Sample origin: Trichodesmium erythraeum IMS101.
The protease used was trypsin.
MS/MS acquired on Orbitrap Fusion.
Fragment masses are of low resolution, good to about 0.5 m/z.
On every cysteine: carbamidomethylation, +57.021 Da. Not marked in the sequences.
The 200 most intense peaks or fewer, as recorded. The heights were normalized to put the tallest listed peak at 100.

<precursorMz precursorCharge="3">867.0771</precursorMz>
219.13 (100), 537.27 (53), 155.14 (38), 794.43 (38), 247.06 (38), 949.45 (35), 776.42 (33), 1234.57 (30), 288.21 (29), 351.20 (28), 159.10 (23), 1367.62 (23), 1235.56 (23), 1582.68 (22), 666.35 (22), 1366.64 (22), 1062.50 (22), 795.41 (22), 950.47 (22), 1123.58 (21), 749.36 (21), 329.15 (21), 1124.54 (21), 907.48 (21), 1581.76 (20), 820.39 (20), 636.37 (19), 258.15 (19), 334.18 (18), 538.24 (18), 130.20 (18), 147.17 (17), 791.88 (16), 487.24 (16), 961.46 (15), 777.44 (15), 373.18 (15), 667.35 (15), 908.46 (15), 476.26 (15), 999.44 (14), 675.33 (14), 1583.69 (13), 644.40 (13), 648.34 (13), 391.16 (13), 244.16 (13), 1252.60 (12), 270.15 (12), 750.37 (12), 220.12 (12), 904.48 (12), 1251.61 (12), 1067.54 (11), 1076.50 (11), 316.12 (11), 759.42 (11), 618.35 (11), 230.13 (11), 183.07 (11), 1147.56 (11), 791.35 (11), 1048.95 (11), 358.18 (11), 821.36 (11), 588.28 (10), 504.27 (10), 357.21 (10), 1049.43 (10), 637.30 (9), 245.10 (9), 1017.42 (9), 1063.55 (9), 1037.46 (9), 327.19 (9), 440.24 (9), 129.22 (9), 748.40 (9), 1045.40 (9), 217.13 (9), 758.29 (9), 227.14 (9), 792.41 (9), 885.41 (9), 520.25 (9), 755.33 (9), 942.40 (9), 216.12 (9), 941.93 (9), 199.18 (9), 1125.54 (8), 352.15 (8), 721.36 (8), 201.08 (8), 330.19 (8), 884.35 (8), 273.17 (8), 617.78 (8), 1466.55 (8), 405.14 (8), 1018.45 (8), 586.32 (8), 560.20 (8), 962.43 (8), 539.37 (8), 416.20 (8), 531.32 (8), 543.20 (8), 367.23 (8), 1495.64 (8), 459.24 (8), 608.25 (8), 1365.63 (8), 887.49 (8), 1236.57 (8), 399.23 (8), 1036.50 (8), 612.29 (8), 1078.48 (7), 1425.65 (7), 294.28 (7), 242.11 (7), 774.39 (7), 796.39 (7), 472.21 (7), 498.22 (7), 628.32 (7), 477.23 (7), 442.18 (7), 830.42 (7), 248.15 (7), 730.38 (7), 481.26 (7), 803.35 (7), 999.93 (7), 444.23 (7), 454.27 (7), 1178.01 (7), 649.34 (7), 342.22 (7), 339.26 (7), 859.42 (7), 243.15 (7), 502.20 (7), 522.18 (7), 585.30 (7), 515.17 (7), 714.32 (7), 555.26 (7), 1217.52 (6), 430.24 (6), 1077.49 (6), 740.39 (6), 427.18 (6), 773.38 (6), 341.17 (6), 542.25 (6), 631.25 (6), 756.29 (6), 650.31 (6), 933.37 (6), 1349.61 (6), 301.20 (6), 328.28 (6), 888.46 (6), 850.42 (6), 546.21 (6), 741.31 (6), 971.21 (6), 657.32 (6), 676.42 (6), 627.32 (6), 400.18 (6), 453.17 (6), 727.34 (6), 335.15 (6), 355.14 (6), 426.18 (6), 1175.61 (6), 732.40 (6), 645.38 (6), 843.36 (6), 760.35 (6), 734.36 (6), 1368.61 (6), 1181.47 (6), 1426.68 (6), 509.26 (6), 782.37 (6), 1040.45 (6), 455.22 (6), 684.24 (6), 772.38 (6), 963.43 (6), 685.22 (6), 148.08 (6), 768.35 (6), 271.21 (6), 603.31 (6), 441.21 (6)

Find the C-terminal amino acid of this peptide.
Lysine (K)

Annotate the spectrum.
147.17 (y(1)), 294.28 (y(2)), 351.20 (y(3)), 537.27 (y(4)), 666.35 (y(5)), 794.43 (y(6)), 907.48 (y(7)), 1036.50 (y(8)), 1123.58 (y(9)), 1251.61 (y(10)), 1366.64 (y(11)), 1581.76 (y(13)), 791.88 (y(13)^2), 884.35 (y(14)^2), 941.93 (y(15)^2), 999.44 (y(16)^2), 1048.95 (y(17)^2), 247.06 (b(2)), 334.18 (b(3)), 391.16 (b(4)), 504.27 (b(5)), 603.31 (b(6)), 520.25 (y(4)-NH3), 648.34 (y(5)-H2O), 776.42 (y(6)-H2O), 1234.57 (y(10)-NH3), 316.12 (b(3)-H2O), 373.18 (b(4)-H2O), 585.30 (b(6)-H2O), 219.13 (a(2)), 476.26 (a(5)), 159.10 (imm W), 352.15 (y(3) iso1), 538.24 (y(4) iso1), 777.44 (y(6)-H2O iso1), 795.41 (y(6) iso1), 908.46 (y(7) iso1), 1235.56 (y(10)-NH3 iso1), 1367.62 (y(11) iso1), 1582.68 (y(13) iso1)

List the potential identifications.
M[Oxidation]VSGIVDNWSQDQSEIKEWGFK
How sure: confident
Runners-up: n/a

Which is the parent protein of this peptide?
MscS Mechanosensitive ion channel (Tery_4761, Q10VK9), residues 266 to 287.